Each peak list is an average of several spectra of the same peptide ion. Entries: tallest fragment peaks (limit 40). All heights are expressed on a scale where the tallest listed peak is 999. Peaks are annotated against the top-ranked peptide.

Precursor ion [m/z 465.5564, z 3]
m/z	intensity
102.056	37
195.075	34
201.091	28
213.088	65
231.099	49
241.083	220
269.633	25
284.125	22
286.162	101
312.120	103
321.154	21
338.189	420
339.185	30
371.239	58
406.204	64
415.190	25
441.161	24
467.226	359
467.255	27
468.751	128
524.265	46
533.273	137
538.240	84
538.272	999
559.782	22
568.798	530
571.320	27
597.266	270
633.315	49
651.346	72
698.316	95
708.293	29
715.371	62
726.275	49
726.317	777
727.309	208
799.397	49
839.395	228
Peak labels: 102.06 = a1; 201.09 = int. EA; 231.10 = a2; 241.08 = b2-H2O; 269.63 = y4++; 312.12 = b3-H2O; 321.15 = y2-NH3; 338.19 = y2; 415.19 = int. ERE; 441.16 = b4-H2O; 467.23 = y3; 468.75 = y7++; 524.27 = y8-H2O++; 533.27 = y8++; 538.27 = y4; 559.78 = y9-H2O++; 568.80 = y9++; 597.27 = b5-H2O; 633.32 = y10++; 651.35 = y5; 726.32 = b6-H2O; 727.31 = b6-NH3; 839.40 = b7-H2O
Candidates, best first: {"EEAEREIAEYR": 0.99}
Modifications: none

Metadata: The sample is from Zea mays. Fragmentation = CID.